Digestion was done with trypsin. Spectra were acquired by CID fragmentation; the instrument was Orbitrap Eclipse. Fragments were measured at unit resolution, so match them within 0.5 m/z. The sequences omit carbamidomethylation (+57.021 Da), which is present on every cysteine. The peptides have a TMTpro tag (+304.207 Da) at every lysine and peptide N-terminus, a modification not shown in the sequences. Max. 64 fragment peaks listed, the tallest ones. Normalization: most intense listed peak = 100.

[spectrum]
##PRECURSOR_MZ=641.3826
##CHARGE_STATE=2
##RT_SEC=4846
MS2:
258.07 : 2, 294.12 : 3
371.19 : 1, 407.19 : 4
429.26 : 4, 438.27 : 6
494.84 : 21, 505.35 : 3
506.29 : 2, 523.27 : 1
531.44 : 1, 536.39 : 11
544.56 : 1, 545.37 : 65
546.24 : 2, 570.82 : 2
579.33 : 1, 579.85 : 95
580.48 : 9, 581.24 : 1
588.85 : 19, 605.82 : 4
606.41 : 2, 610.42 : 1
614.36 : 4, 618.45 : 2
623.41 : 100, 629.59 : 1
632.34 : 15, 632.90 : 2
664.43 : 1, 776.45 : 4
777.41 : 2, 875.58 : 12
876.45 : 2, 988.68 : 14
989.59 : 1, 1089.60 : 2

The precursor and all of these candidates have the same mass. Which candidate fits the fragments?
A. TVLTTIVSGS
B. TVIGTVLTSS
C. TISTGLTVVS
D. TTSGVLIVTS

B fits best. In terms of matched b and y ions, the counts are 5 for A, 10 for B, 2 for C and 1 for D.

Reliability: confident
Assigned peaks:
prec-H2O^2 632.34
b7 988.68
b6 875.58
y4 407.19
b5 776.45
b2 505.35
y3 294.12
b3 618.45
b8 1089.60
b7 M+1 989.59